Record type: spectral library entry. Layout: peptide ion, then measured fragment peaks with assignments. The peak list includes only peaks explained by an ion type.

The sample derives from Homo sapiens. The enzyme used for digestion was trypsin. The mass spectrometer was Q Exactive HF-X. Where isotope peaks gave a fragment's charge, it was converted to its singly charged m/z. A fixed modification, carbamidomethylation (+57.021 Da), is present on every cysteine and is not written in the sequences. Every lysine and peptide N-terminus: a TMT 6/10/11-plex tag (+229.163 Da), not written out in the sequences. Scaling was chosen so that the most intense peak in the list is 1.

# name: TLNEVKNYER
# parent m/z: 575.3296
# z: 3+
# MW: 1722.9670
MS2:
Masse 230.171 Int. 1.000 [cleaved tag]
Masse 175.119 Int. 0.536 [y1]
Masse 687.390 Int. 0.173 [b4]
Masse 1143.716 Int. 0.160 [b6]
Masse 136.076 Int. 0.156 [immonium Y]
Masse 331.219 Int. 0.137 [b1]
Masse 102.055 Int. 0.106 [immonium E]
Masse 1037.596 Int. 0.094 [y6]
Masse 558.345 Int. 0.093 [b3]
Masse 444.302 Int. 0.086 [b2]
Masse 158.093 Int. 0.080 [y1-17]
Masse 112.087 Int. 0.060 [immonium R-17]
Masse 303.224 Int. 0.057 [a1]
Masse 1420.824 Int. 0.044 [b8]
Masse 581.270 Int. 0.038 [y4]
Masse 659.390 Int. 0.036 [a4]
Posterior probability: 99%

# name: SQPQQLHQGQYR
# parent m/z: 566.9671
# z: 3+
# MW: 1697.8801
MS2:
Masse 445.262 Int. 1.000 [b2]
Masse 110.071 Int. 0.637 [immonium H]
Masse 788.382 Int. 0.571 [y6]
Masse 651.322 Int. 0.424 [y5]
Masse 670.374 Int. 0.415 [b4]
Masse 798.433 Int. 0.305 [b5]
Masse 523.263 Int. 0.257 [y4]
Masse 226.119 Int. 0.188 [int(QP)]
Masse 230.171 Int. 0.181 [cleaved tag]
Masse 175.119 Int. 0.178 [y1]
Masse 101.071 Int. 0.153 [immonium Q]
Masse 317.203 Int. 0.151 [b1]
Masse 901.465 Int. 0.132 [y7]
Masse 417.267 Int. 0.113 [a2]
Masse 634.294 Int. 0.105 [y5-17]
Masse 542.315 Int. 0.103 [b3]
Masse 911.517 Int. 0.100 [b6]
Masse 266.126 Int. 0.083 [int(HQ)]
Masse 770.434 Int. 0.081 [a5]
Masse 642.379 Int. 0.077 [a4]
Masse 1029.526 Int. 0.075 [y8]
Masse 158.093 Int. 0.066 [y1-17]
Masse 321.157 Int. 0.059 [y2-17]
Masse 427.250 Int. 0.059 [b2-18]
Masse 354.178 Int. 0.055 [int(QPQ)]
Masse 1012.498 Int. 0.054 [y8-17]
Masse 136.076 Int. 0.054 [immonium Y]
Masse 781.406 Int. 0.052 [b5-17]
Masse 251.151 Int. 0.042 [int(LH)]
Masse 186.088 Int. 0.040 [int(QG)]
Masse 771.354 Int. 0.039 [y6-17]
Masse 338.183 Int. 0.036 [y2]
Masse 428.235 Int. 0.034 [b2-17]
Masse 112.087 Int. 0.029 [immonium R-17]
Masse 223.156 Int. 0.027 [int(LH-28)]
Masse 883.522 Int. 0.024 [a6]
Masse 466.241 Int. 0.024 [y3]
Masse 1254.631 Int. 0.021 [y10]
Masse 451.208 Int. 0.020 [int(HQGQ)]
Masse 524.792 Int. 0.019 [b7^2]
Posterior probability: 99%

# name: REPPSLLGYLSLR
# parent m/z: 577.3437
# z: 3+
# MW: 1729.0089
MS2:
Masse 708.406 Int. 1.000 [y6]
Masse 136.076 Int. 0.712 [immonium Y]
Masse 175.120 Int. 0.710 [y1]
Masse 1079.645 Int. 0.583 [b8]
Masse 796.454 Int. 0.557 [b5]
Masse 1215.715 Int. 0.532 [y11]
Masse 230.171 Int. 0.503 [cleaved tag]
Masse 768.459 Int. 0.418 [a5]
Masse 498.289 Int. 0.399 [b2-17]
Masse 515.316 Int. 0.312 [b2]
Masse 488.321 Int. 0.228 [y4]
Masse 779.427 Int. 0.195 [b5-17]
Masse 821.491 Int. 0.180 [y7]
Masse 158.093 Int. 0.179 [y1-17]
Masse 201.124 Int. 0.169 [int(SL)]
Masse 375.236 Int. 0.168 [y3]
Masse 193.640 Int. 0.163 [b1^2]
Masse 612.369 Int. 0.162 [b3]
Masse 595.343 Int. 0.159 [b3-17]
Masse 709.421 Int. 0.156 [b4]
Masse 386.273 Int. 0.154 [b1]
Masse 651.385 Int. 0.152 [y5]
Masse 1022.623 Int. 0.151 [b7]
Masse 102.055 Int. 0.150 [immonium E]
Masse 173.129 Int. 0.120 [int(SL-28)]
Masse 334.177 Int. 0.117 [int(LGY)]
Masse 681.426 Int. 0.099 [a4]
Masse 271.177 Int. 0.096 [y2-17]
Masse 358.209 Int. 0.087 [y3-17]
Masse 112.087 Int. 0.085 [immonium R-17]
Masse 288.204 Int. 0.080 [y2]
Masse 227.103 Int. 0.080 [int(EP)]
Masse 455.272 Int. 0.076 [b6^2]
Masse 892.515 Int. 0.075 [b6-17]
Posterior probability: 99%